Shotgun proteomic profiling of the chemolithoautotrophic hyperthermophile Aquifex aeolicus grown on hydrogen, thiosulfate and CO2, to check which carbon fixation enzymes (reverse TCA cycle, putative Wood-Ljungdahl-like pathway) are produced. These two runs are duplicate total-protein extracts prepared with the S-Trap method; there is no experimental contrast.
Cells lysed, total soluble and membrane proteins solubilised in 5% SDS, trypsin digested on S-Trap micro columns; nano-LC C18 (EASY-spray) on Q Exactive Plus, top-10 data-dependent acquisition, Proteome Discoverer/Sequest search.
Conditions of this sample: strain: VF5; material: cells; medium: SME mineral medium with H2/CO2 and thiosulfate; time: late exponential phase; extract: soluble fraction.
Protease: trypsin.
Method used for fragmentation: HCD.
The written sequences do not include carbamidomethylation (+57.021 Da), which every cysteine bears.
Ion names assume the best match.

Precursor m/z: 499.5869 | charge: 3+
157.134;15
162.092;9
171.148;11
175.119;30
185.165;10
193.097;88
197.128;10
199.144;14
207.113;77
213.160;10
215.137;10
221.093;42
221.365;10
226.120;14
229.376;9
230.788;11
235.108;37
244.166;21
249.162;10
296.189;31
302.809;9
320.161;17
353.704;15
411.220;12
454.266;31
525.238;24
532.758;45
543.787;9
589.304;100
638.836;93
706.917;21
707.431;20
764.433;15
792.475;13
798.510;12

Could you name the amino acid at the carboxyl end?
The residue is arginine (R).

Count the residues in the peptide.
A total of 12 residues.

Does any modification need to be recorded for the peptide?
No reportable modification.

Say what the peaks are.
y1 at 175.119, VL-CO internal at 185.165, a2 at 193.097, VL internal at 213.160, b2 at 221.093, y4²⁺ at 296.189, b3 at 320.161, y5²⁺ at 353.704, y6²⁺ at 411.220, y8²⁺ at 532.758, y9²⁺ at 589.304, y10²⁺ at 638.836

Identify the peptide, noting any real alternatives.
1. GYVLNEDDFIRR (99%)

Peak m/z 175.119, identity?
Ion y1 is the peak at m/z 175.119: the last residue (R), charge 1+.

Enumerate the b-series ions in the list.
b2 and b3.